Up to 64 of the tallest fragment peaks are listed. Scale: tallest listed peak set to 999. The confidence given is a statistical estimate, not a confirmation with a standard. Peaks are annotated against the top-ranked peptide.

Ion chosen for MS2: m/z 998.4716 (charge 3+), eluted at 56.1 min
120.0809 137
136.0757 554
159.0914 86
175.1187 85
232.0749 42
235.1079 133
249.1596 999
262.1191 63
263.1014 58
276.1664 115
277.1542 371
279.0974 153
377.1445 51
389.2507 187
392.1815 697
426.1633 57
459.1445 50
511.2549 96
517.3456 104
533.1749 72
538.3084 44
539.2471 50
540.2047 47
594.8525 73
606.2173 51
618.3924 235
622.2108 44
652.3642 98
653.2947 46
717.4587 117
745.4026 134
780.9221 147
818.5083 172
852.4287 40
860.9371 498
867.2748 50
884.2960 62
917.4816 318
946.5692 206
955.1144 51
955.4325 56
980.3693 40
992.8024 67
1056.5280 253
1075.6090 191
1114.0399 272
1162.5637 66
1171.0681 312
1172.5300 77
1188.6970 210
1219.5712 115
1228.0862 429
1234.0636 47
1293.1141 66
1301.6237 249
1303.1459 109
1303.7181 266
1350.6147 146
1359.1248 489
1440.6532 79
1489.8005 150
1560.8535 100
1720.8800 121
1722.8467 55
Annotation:
m/z 175.1187: y1
m/z 276.1664: y2
m/z 389.2507: y3
m/z 517.3456: y4
m/z 618.3924: y5
m/z 717.4587: y6
m/z 818.5083: y7
m/z 946.5692: y8
m/z 1075.6090: y9
m/z 538.3084: y9(2+)
m/z 1188.6970: y10
m/z 594.8525: y10(2+)
m/z 1303.7181: y11
m/z 652.3642: y11(2+)
m/z 1489.8005: y12
m/z 745.4026: y12(2+)
m/z 1560.8535: y13
m/z 780.9221: y13(2+)
m/z 1720.8800: y14
m/z 860.9371: y14(2+)
m/z 917.4816: y15(2+)
m/z 1056.5280: y17(2+)
m/z 1114.0399: y18(2+)
m/z 1171.0681: y19(2+)
m/z 1228.0862: y20(2+)
m/z 1301.6237: y21(2+)
m/z 1359.1248: y22(2+)
m/z 1440.6532: y23(2+)
m/z 277.1542: b2
m/z 392.1815: b3
m/z 539.2471: b4
m/z 653.2947: b5
m/z 852.4287: y14-NH3(2+)
m/z 1219.5712: y20-NH3(2+)
m/z 1293.1141: y21-NH3(2+)
m/z 980.3693: b8-NH3
m/z 1350.6147: b22-H2O(2+)
m/z 249.1596: a2
m/z 511.2549: a4
m/z 992.8024: p-NH3(3+)
m/z 232.0749: internal-C[Carbamidomethyl]A
m/z 235.1079: internal-DF-CO
m/z 262.1191: internal-FN
m/z 263.1014: internal-DF
m/z 279.0974: internal-YD
m/z 377.1445: internal-DFN
m/z 426.1633: internal-YDF
m/z 459.1445: internal-NNDD
m/z 540.2047: internal-YDFN
m/z 120.0809: imm. F
m/z 136.0757: imm. Y
m/z 159.0914: imm. W
Possible identities:
  IYDFNNDDYIC[Carbamidomethyl]AWDLEQTVTKLTR (firm, 99%)
Mods: carbamidomethylation on C11
Formula: C133H197N33O44S
Theoretical neutral mass: 2992.3913 Da
Error: +0.6 ppm
Matched intensity: 93%
Precursor neutral mass: 2992.393 Da
Stretches of unproven order: D8-Y9

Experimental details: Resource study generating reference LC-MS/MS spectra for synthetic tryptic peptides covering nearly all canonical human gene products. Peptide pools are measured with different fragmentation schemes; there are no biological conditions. Experimental condition: run type: standard. Precursor fragmentation: HCD. The sample consists of synthetic peptides.